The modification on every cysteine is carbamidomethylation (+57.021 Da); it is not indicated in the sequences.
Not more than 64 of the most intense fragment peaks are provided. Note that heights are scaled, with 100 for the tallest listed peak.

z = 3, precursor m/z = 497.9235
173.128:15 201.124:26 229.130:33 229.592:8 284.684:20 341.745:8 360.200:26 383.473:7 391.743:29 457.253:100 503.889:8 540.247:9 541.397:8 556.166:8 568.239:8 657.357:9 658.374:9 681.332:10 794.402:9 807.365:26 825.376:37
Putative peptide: DLDSHLSGPIPGAGR
Probability correct: 90%
Lower-ranked matches: none in contention
PTMs: none
Error: +0.6 ppm
Cleavages seen: 4 of 14
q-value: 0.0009
Neutral mass: 1490.749 Da
Order not shown by the fragments: D1-H5, L6-G8, P9-I10, G12-R15
Fragment annotation: {"a2": 201.124, "y5(2+)": 229.130, "y4": 360.200, "y5": 457.253, "a5": 540.247, "b5": 568.239, "b8-18": 807.365, "b8": 825.376}

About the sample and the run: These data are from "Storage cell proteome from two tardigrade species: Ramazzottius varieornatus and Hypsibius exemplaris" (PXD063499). The study's record names Ramazzottius varieornatus and Hypsibius exemplaris. The digestion used trypsin. Acquisition: HCD on Orbitrap Exploris 480.